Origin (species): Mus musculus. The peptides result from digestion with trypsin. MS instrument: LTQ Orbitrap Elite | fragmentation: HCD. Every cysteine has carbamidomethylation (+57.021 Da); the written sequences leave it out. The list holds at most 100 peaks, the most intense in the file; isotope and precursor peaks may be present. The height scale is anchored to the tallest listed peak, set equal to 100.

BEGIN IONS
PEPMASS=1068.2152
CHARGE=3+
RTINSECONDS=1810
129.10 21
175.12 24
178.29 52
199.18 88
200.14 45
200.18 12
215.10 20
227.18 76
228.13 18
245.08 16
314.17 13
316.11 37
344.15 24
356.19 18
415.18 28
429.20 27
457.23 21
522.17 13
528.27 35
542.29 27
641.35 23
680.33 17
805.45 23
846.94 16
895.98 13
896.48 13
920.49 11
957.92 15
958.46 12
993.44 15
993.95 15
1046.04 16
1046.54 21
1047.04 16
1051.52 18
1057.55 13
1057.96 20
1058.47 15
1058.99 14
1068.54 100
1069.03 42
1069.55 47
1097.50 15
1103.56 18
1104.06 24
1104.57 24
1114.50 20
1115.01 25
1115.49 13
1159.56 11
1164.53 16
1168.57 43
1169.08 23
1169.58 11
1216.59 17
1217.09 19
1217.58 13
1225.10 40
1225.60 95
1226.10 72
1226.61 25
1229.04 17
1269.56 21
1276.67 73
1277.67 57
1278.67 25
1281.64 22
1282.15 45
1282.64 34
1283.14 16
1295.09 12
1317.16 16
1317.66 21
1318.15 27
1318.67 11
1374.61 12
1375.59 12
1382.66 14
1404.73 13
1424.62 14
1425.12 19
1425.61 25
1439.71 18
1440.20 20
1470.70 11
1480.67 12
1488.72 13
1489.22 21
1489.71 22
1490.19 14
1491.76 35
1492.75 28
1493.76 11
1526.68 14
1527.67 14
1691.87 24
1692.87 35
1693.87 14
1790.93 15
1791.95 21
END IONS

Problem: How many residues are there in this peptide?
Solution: The peptide is 28 residues long.

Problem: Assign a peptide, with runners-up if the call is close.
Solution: LIVDEAINEDNSVVSLSQPKMDELQLFR, 0.99

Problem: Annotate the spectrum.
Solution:
- y1, 175.12
- y6, 805.45
- y7, 920.49
- y8, 1051.52
- y10, 1276.67
- y11, 1404.73
- y12, 1491.76
- y14, 1691.87
- y15, 1790.93
- y15++, 895.98
- y18++, 1046.04
- y19++, 1103.56
- y21++, 1225.10
- y22++, 1281.64
- y23++, 1317.16
- y26++, 1488.72
- b2, 227.18
- b6, 641.35
- y20-NH3++, 1159.56
- y21-NH3++, 1216.59
- a2, 199.18
- int(EAI), 314.17
- int(DEA), 316.11
- int(VDE), 344.15
- int(VDEA), 415.18
- int(DEAI), 429.20
- int(IVDE), 457.23
- a2 M+1, 200.18
- y15++ M+1, 896.48
- y18++ M+1, 1046.54
- y18++ M+2, 1047.04
- y19++ M+1, 1104.06
- y19++ M+2, 1104.57
- y21-NH3++ M+1, 1217.09
- y21++ M+1, 1225.60
- y21++ M+2, 1226.10
- y21++ M+3, 1226.61
- y10 M+1, 1277.67
- y10 M+2, 1278.67
- y22++ M+1, 1282.15
- y22++ M+2, 1282.64
- y22++ M+3, 1283.14
- y23++ M+1, 1317.66
- y23++ M+2, 1318.15
- y26++ M+1, 1489.22
- y26++ M+2, 1489.71
- y14 M+1, 1692.87
- y14 M+2, 1693.87
Looks chimeric with: NLQTCMEVLEALCDGSLGDCKEAAEAYR (3+, m/z 1068.47): b2 228.13, b3 356.19, y6 680.33, y11 1269.56, y14 1526.68